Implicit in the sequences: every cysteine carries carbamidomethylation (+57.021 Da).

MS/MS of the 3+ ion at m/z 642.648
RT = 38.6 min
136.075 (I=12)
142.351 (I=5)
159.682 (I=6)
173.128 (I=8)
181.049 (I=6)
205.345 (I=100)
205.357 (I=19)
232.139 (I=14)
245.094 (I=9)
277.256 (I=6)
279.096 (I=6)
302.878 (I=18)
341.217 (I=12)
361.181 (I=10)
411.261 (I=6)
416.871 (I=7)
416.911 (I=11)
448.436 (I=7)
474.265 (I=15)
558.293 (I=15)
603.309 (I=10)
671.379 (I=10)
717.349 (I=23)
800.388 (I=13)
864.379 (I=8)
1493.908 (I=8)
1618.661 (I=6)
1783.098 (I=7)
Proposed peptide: M(ox)PSLIIYDIM(ox)NELEGR
Estimated probability: 99%
Runners-up: none in contention
PTMs: oxidation on M1 and oxidation on M10 | Formula: C83H136N20O28S2 | Intensity explained: 38% | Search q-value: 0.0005 | Source protein: Small ribosomal subunit protein mS39 (Ptcd3, Q14C51) | Location: 388-403 | Species: Mus musculus | Precursor neutral mass: 1924.922 Da | Order taken from the database: M1-P2, S3-I5, Y7-I9, G15-R16
Annotation:
- 136.075: Imm-Y
- 232.139: y2
- 245.094: b2
- 361.181: y3
- 411.261: int. PSLI
- 474.265: y4
- 558.293: b5
- 603.309: y5
- 671.379: b6
- 717.349: y6
- 800.388: y7-CH4SO
- 864.379: y7

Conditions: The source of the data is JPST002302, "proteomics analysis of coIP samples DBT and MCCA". The sample originates from Mus musculus. Conditions of this sample: genotype: wild type; treatment: anti-MCCA antibody pull-down. Digestion: trypsin. The spectra come from Q Exactive, and fragmentation was by HCD.